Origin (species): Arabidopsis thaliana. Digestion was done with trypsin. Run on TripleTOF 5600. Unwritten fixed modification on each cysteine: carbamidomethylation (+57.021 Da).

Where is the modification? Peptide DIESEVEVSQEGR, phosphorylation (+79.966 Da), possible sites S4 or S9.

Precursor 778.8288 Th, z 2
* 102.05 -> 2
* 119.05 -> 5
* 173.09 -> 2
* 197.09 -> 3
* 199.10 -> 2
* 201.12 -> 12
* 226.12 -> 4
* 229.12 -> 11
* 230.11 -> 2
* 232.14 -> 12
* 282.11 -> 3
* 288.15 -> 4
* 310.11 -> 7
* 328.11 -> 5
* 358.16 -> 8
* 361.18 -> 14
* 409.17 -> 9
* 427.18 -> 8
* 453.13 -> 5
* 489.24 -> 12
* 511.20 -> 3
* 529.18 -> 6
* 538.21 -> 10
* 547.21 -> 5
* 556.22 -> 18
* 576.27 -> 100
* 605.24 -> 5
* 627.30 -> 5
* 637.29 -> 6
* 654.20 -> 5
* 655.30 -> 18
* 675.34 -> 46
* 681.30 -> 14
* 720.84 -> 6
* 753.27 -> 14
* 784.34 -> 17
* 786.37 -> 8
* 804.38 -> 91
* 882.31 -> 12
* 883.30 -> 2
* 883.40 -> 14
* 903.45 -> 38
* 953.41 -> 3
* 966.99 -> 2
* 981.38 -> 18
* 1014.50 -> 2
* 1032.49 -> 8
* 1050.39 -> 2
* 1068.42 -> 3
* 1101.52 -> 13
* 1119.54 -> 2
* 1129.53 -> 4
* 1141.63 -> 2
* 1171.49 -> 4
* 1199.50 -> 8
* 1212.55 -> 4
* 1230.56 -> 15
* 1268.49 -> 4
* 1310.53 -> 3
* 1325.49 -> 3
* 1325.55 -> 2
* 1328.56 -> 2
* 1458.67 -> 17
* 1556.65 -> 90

With the modification at S4, the peptide reads DIES(ph)EVEVSQEGR. Placement on S4 fits y5 at 576.27, y6 at 675.34 and y7 at 804.38; placement on S9 does not.

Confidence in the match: secure, 99%
Fragment assignments: 576.27 = y5, 804.38 = y7, 1556.65 = parent, 675.34 = y6, 903.45 = y8, 556.22 = b5-H3PO4, 981.38 = b8, 655.30 = b6-H3PO4, 784.34 = b7-H3PO4, 1230.56 = y11-H3PO4, 883.40 = b8-H3PO4, 753.27 = b6, 361.18 = y3, 1101.52 = y10-H3PO4, 232.14 = y2, 489.24 = y4, 882.31 = b7, 201.12 = a2, 229.12 = b2, 427.18 = b4-H3PO4, 1199.50 = y10, 786.37 = y7-H2O, 1032.49 = y9, 358.16 = b3, 654.20 = b5, 1310.53 = y11-H2O, 1068.42 = b9, 1050.39 = b9-H2O, 102.05 = imm E